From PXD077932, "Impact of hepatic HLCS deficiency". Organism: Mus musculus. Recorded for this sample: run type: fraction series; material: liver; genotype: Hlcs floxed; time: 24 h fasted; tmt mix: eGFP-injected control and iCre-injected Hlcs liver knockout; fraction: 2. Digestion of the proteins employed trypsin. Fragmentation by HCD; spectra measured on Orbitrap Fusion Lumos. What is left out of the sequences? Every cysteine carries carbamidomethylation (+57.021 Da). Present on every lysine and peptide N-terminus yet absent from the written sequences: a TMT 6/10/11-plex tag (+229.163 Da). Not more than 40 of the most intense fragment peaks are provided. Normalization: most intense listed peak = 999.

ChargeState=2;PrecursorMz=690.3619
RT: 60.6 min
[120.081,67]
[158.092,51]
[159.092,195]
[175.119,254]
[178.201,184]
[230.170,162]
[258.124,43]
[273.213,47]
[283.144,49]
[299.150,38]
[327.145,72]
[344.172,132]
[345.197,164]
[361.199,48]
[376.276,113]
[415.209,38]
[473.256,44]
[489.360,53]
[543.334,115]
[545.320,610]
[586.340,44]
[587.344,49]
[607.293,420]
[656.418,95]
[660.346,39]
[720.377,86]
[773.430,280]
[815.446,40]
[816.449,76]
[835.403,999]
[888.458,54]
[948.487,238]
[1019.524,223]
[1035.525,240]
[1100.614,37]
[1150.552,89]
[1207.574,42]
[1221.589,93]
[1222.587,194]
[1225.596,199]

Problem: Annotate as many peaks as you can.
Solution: imm(F) at 120.081, y1-NH3 at 158.092, imm(W) at 159.092, y1 at 175.119, whole tag at 230.170, int(AW) at 258.124, y2-NH3 at 344.172, b1 at 345.197, y2 at 361.199, y3-NH3 at 415.209, y4 at 545.320, b3 at 607.293, y5 at 660.346, b4 at 720.377, y6 at 773.430, b5 at 835.403, y7 at 888.458, b6 at 948.487, b7 at 1019.524, y8 at 1035.525

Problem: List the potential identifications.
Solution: DFDLDLAWR [secure, 99%]